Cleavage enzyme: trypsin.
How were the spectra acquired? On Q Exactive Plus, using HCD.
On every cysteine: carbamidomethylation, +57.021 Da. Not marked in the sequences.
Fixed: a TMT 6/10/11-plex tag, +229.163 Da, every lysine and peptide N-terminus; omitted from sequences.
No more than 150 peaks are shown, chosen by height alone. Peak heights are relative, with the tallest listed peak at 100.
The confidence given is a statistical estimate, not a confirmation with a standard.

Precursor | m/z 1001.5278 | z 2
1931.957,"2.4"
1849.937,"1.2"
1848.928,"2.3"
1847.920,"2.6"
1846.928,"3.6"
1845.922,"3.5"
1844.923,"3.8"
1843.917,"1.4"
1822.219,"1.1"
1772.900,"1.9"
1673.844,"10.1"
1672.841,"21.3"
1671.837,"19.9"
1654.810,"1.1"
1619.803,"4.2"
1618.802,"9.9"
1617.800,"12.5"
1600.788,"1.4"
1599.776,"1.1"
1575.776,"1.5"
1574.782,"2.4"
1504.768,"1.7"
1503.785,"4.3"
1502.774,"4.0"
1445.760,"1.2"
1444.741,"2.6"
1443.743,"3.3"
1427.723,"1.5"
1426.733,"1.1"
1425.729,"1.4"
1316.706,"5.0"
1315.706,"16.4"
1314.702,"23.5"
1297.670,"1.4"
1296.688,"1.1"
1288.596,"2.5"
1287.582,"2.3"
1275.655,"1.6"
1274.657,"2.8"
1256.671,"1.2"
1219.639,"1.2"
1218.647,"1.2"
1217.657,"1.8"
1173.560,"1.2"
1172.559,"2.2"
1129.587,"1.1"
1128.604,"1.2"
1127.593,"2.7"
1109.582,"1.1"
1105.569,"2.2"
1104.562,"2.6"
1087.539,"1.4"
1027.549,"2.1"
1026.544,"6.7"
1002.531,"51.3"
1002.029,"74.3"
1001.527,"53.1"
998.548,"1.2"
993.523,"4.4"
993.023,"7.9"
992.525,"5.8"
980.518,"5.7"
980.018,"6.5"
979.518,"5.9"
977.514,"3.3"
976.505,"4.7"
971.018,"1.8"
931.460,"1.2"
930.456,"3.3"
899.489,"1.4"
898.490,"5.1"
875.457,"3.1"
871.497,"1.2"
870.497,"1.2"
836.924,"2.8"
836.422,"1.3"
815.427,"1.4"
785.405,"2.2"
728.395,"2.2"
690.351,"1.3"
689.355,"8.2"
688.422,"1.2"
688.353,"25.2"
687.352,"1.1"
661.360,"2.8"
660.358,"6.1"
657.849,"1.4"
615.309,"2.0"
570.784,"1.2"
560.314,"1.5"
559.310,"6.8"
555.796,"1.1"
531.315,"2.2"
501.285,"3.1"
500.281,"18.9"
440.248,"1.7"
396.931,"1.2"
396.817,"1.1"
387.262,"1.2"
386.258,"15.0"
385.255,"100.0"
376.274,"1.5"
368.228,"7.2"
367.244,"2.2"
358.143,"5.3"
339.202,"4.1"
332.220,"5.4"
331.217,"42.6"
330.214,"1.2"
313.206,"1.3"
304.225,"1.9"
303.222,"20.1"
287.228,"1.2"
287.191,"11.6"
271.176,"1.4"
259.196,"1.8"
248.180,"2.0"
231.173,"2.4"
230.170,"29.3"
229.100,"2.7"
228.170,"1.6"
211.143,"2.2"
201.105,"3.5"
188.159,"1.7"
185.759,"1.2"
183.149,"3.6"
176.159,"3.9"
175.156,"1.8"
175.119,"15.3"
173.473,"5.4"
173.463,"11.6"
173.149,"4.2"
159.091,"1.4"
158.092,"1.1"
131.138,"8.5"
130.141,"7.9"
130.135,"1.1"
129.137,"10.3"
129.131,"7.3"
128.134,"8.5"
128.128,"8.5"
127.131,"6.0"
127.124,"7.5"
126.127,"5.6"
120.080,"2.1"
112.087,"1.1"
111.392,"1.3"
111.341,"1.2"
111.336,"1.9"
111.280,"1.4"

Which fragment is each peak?
y3 (385.255), p(2+) iso1 (1002.029), p(2+) (1001.527), p(2+) iso2 (1002.531), b1 (331.217), cleaved tag (230.170), b4 (688.353), y11 (1314.702), y14 iso1 (1672.841), a1 (303.222), y14 (1671.837), y4 (500.281), y11 iso1 (1315.706), y1 (175.119), y3 iso1 (386.258), b12 (1617.800), reporter (129.137), y14 iso2 (1673.844), b12 iso1 (1618.802), reporter (128.128), reporter (128.134), reporter (131.138), b4 iso1 (689.355), reporter (130.141), p-H2O(2+) iso1 (993.023), reporter (127.124), reporter (129.131), y3-NH3 (368.228), b3 (559.310), b7 (1026.544), a4 (660.358), reporter (127.131), p-H2O(2+) (992.525), reporter (126.127), b1 iso1 (332.220), int. PME (358.143), b6 (898.490), y11 iso2 (1316.706), y8 (976.505), p-H2O(2+) iso2 (993.523), b11 iso1 (1503.785), b12 iso2 (1619.803), int. PLQ (339.202), b11 (1502.774), int. PL-CO (183.149), int. PM-CO (201.105), y8 iso1 (977.514), y12 (1443.743), y7 (875.457), y4 iso1 (501.285), a4 iso1 (661.360), b9 (1274.657), int. PM (229.100), b8 (1127.593), y9 (1104.562), y12 iso1 (1444.741), cleaved tag iso1 (231.173), y13 (1574.782), b5 (785.405), y6 (728.395), int. PL (211.143), y9 iso1 (1105.569), y3-H2O (367.244), a3 (531.315), immonium F (120.080), b7 iso1 (1027.549), y5 (615.309), a1 iso1 (304.225), y10 (1217.657), int. PLQT (440.248), b9 iso1 (1275.655), b3 iso1 (560.314), y13 iso1 (1575.776), y2-NH3 (271.176), y9-NH3 (1087.539), b12-H2O iso1 (1600.788), y11-NH3 (1297.670), b6 iso1 (899.489), y11(2+) (657.849), y12-H2O (1425.729), y14(2+) (836.422), b8 iso1 (1128.604), a7 (998.548), y3 iso2 (387.262), a6 (870.497), a6 iso1 (871.497), reporter (130.135), y1-NH3 (158.092), b12-H2O (1599.776), immonium R-NH3 (112.087), b8-H2O (1109.582), y11-H2O (1296.688), y12-H2O iso1 (1426.733), y14-NH3 (1654.810)

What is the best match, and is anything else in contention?
TPMEPLQTFLDDPLR [0.99]

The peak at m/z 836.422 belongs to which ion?
m/z 836.422 is due to y14(2+), that is, the last 14 residues (PMEPLQTFLDDPLR), charge 2+.

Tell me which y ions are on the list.
y1, y3, y4, y5, y6, y7, y8, y9, y10, y11, y12, y13 and y14.

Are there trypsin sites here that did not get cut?
None were missed.